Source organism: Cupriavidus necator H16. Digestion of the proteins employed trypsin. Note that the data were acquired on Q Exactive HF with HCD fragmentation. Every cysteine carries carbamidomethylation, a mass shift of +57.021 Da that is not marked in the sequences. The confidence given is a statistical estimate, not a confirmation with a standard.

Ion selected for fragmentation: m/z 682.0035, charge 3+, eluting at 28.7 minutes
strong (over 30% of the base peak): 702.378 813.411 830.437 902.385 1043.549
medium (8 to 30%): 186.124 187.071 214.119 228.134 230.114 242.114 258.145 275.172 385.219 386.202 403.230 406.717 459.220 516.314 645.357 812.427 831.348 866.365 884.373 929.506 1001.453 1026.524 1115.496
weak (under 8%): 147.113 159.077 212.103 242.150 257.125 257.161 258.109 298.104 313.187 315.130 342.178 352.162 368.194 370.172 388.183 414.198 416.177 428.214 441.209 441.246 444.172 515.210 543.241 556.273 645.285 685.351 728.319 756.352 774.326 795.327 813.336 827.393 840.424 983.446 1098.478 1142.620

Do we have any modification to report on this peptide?
No, there is none to report.

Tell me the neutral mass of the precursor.
With 1.00728 as the proton mass, (m/z − 1.00728) × 3 = 2042.989 Da.

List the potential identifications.
#1 ASTQAGEEGAVNVQGEIQQK 0.99

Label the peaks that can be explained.
y6	702.378
y7	830.437
y7-NH3	813.411
y9	1043.549
b10	902.385
y8	929.506
internal-VN	214.119
y4	516.314
internal-VN-CO	186.124
y3	403.230
y3-NH3	386.202
b9	831.348
y2	275.172
b10-H2O	884.373
y7-H2O	812.427
y3-H2O	385.219
b5	459.220
b12	1115.496
internal-TQ	230.114
y2-NH3	258.145
y7-H2O^2	406.717
b11	1001.453
y9-NH3	1026.524
internal-VQ	228.134
internal-GE	187.071
y5	645.357
b3-H2O	242.114
y2-H2O	257.161
y1	147.113
internal-TQ-H2O	212.103
b2	159.077
b4	388.183
b8	774.326
b7	645.285
b11-H2O	983.446
internal-NVQ	342.178
b4-H2O	370.172
internal-AGE	258.109
internal-QQ	257.125
b5-H2O	441.209
internal-IQ	242.150
y10	1142.620
internal-QGE	315.130
y6-NH3	685.351
internal-QGEI	428.214
b12-NH3	1098.478
internal-VNV	313.187
b9-H2O	813.336
internal-VNVQ	441.246
internal-VQGE	414.198

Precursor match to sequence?
The error is +0.9 ppm relative to the theoretical m/z of 682.0029.

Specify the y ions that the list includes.
y1, y2, y3, y4, y5, y6, y7, y8, y9 and y10.